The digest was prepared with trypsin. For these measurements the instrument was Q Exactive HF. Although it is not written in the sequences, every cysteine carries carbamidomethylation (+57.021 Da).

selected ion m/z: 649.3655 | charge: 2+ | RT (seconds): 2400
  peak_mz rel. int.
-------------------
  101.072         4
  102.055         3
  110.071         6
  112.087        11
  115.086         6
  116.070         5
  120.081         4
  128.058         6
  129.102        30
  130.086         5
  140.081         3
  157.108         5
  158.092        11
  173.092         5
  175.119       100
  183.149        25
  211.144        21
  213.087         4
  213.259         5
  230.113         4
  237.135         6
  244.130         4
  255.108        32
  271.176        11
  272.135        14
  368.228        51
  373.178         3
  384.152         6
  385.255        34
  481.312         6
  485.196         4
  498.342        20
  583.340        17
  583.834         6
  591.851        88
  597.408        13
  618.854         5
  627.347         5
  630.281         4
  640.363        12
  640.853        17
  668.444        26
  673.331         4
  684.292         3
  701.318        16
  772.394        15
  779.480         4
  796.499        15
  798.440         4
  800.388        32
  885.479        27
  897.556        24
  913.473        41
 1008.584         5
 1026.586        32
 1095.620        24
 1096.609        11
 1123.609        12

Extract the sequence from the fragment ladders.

Precursor: m/z 649.3655; charge: 2+; neutral mass: 1296.716 Da.

The y ions, taken from the C-terminus, build up from water plus a proton (19.018):
y1 175.119: +156.101 = R
y3 385.255: +210.136 = possibly L/I + P
y4 498.342: +113.087 = L/I
y5 597.408: +99.066 = V
y6 668.444: +71.036 = A
y7 796.499: +128.055 = Q
y8 897.556: +101.057 = T
y9 1026.586: +129.030 = E
Interval from the last y ion to the full peptide (MH+): 271.14 = possibly D + R

b ladder, read from the N-terminal end, beginning with a proton (1.007):
b2 272.135: +271.128 = possibly D + R
b 630.281: +358.146 = a gap that this step does not resolve
b 701.318: +71.037 = A
b 800.388: +99.070 = V
b 913.473: +113.085 = L/I
b 1123.609: +210.136 = possibly L/I + P
(MH+ - H2O) less the final b ion: 156.10 = R

Result: {271.128}ETQAVL{210.136}R, incomplete where a mass is shown. Mass does not tell L from I, so L stands for either.

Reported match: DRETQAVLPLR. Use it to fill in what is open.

271.128 = DR (calculated 271.128)
210.136 = PL (calculated 210.137)
Whole peptide: calculated 1296.715 Da, measured 1296.716.

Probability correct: 99%
Fragment assignments:
101.072 imm. Q
102.055 imm. E
112.087 imm. R-NH3
157.108 y1-H2O
158.092 y1-NH3
175.119 y1
183.149 LP-CO internal
211.144 LP internal
230.113 TQ internal
255.108 b2-NH3
271.176 y2-NH3
272.135 b2
368.228 y3-NH3
373.178 a3
384.152 b3-NH3
385.255 y3
481.312 y4-NH3
485.196 b4-NH3
498.342 y4
583.340 y10-NH3++
591.851 y10++
597.408 y5
630.281 b5
640.363 prec-H2O++
640.853 prec-NH3++
668.444 y6
684.292 b6-NH3
701.318 b6
772.394 a7
779.480 y7-NH3
796.499 y7
800.388 b7
885.479 a8
897.556 y8
913.473 b8
1008.584 y9-H2O
1026.586 y9
1095.620 a10
1123.609 b10